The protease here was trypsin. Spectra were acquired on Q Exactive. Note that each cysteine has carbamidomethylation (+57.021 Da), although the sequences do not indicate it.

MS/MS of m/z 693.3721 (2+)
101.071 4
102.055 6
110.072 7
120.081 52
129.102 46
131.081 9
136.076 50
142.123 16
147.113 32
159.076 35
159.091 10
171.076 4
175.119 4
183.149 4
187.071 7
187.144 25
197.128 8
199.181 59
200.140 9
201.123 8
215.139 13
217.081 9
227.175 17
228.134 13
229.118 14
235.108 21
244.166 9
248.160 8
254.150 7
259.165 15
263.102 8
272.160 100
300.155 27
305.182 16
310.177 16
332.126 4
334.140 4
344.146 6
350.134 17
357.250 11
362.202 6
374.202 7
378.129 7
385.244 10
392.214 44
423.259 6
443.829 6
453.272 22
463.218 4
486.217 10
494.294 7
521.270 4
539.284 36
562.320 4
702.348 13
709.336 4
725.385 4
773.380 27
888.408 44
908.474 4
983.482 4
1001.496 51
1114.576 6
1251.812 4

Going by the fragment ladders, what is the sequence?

The precursor ion at m/z 693.3721 carries charge 2+, so its neutral mass is 1384.730 Da.

y fragments, read from the C-terminus, starting with one water and one proton (19.018):
y1 147.113: +128.095 = K
y2 248.160: +101.047 = T
y3 305.182: +57.022 = G
y4 392.214: +87.032 = S
y5 539.284: +147.070 = F
y6 702.348: +163.064 = Y
y7 773.380: +71.032 = A
y8 888.408: +115.028 = D
y9 1001.496: +113.088 = L/I
y10 1114.576: +113.080 = L/I
From the last y ion up to MH+: 271.16 = an open gap

b series, N-terminal end first, starting from the mass of a proton (1.007):
b2 159.076: +158.069 = perhaps A + S, or G + T (order unknown)
b3 272.160: +113.084 = L/I
b4 385.244: +113.084 = L/I

Sequence with mass gaps: <158.069>LLLDAYFSGTK. L = Leu or Ile.

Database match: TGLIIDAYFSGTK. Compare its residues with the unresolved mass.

TG accounts for the 158.069 gap (calc. 158.069).
Peptide mass: 1384.724 Da (calculated).

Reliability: probable
Peak annotations: {"147.113": "y1 +K", "248.160": "y2 +T", "305.182": "y3 +G", "392.214": "y4 +S", "539.284": "y5 +F", "702.348": "y6 +Y", "773.380": "y7 +A", "888.408": "y8 +D", "1001.496": "y9 +I", "1114.576": "y10 +I", "159.076": "b2 +TG", "272.160": "b3 +L", "385.244": "b4 +I", "129.102": "y1-18", "374.202": "y4-18", "521.270": "y5-18", "983.482": "y9-18", "254.150": "b3-18", "131.081": "a2", "244.166": "a3", "357.250": "a4", "187.071": "internal DA", "199.181": "internal LI-28", "201.123": "internal ID-28", "227.175": "internal LI", "229.118": "internal ID", "235.108": "internal AY", "300.155": "internal IDA", "350.134": "internal DAY", "463.218": "internal IDAY", "120.081": "immonium F", "136.076": "immonium Y"}